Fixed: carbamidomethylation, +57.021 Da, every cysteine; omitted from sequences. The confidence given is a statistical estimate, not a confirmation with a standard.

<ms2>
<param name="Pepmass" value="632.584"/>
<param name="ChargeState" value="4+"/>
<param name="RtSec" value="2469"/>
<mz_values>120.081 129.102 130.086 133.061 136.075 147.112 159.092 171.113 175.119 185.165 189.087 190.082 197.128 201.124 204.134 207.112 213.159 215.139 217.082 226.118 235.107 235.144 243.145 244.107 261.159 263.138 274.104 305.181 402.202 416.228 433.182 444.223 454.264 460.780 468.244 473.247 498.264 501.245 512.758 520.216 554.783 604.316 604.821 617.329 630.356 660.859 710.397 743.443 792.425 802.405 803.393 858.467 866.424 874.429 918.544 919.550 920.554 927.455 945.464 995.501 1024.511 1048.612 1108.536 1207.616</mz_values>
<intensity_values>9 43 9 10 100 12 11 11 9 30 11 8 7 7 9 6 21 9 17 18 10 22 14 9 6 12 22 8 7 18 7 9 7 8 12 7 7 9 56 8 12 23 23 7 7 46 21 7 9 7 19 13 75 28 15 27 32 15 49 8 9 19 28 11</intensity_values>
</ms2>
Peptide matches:
1. KPEVYADAAYVIVNKPATEYTGK, probability 99%
Mods: none
Chemical formula: C116H179N27O36
Matched intensity: 59%
Bond coverage: 14 of 22
Source protein: Possible iron-regulated short-chain dehydrogenase/reductase (Rv3224, O05842)
Species: Mycobacterium tuberculosis
Precursor neutral mass: 2526.307 Da
Order taken from the database: K1-V4, A6-D7, N14-K15, P16-E19
Ion assignments: [(129.102, "y1-18"), (130.086, "y1-17"), (136.075, "Imm-Y"), (147.112, "y1"), (185.165, "internal-VI-28"), (204.134, "y2"), (207.112, "internal-YA-28"), (213.159, "internal-VI"), (235.107, "internal-YA"), (235.144, "internal-VY-28"), (243.145, "internal-NK"), (263.138, "internal-VY"), (305.181, "y3"), (402.202, "b7^2+"), (454.264, "b4"), (468.244, "y4"), (554.783, "y10^2+"), (604.316, "y11^2+"), (604.821, "y11^2+ M+1"), (617.329, "b5"), (660.859, "y12^2+"), (710.397, "y13^2+"), (803.393, "b7"), (866.424, "y8"), (874.429, "b8"), (927.455, "b9-18"), (945.464, "b9"), (1108.536, "b10")]

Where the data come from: Species listed for the study: Homo sapiens and Mycobacterium tuberculosis H37Rv. Proof-of-concept study testing whether pulmonary tuberculosis can be diagnosed from exhaled breath condensate (EBC) by detecting Mycobacterium tuberculosis lipids, lipoarabinomannan and proteins. Label-free proteomics compared individual EBCs from smear-positive adult TB patients and culture- or smear-positive children with healthy adults, healthy children and adults with bacterial pneumonia, and followed some children during anti-TB treatment. Experimental condition: material: exhaled breath condensate; extract: total protein, trypsin digest. Digestion was done with trypsin. Instrument | Q Exactive HF-X.